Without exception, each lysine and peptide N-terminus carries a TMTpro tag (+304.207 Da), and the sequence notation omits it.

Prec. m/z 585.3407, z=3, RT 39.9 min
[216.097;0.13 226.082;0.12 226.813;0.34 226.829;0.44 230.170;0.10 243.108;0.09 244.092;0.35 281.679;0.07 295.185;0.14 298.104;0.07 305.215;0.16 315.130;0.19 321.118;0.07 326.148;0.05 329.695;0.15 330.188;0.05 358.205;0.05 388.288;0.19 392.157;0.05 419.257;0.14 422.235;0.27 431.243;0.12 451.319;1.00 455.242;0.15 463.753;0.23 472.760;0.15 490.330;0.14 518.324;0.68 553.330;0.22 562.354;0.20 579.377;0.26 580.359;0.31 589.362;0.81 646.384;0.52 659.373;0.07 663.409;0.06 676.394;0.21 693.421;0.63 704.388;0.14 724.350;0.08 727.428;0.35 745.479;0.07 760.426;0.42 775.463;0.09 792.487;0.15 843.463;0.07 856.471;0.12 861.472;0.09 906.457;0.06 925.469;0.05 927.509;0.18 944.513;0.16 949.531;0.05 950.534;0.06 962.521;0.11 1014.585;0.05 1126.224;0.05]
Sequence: GGVAGNTTVNQK
Reliability: secure, 99%
Could also be: n/a
Molecular formula: C62[13C]14H130N18[15N]4O24
Theoretical neutral mass: 1752.9979 Da
Precursor error: +1.3 ppm
Share of listed intensity explained: 55%
Bond coverage: 10 of 11
Observed mass: 1753.000 Da
Identified fragments: 451.319 y1, 589.362 b4, 518.324 b3, 693.421 y3, 646.384 b5, 760.426 b6, 579.377 y2, 676.394 y3-NH3, 562.354 y2-NH3, 944.513 b8-H2O, 305.215 whole tag, 792.487 y4, 490.330 a3, 419.257 b2, 216.097 NT internal, 962.521 b8, 243.108 NQ internal, 861.472 b7, 775.463 y4-NH3, 659.373 y10-H2O 2+, 843.463 b7-H2O, 281.679 y2-NH3 2+

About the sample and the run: Proteins were subjected to digestion with trypsin. Instrument for these spectra: Orbitrap Fusion Lumos.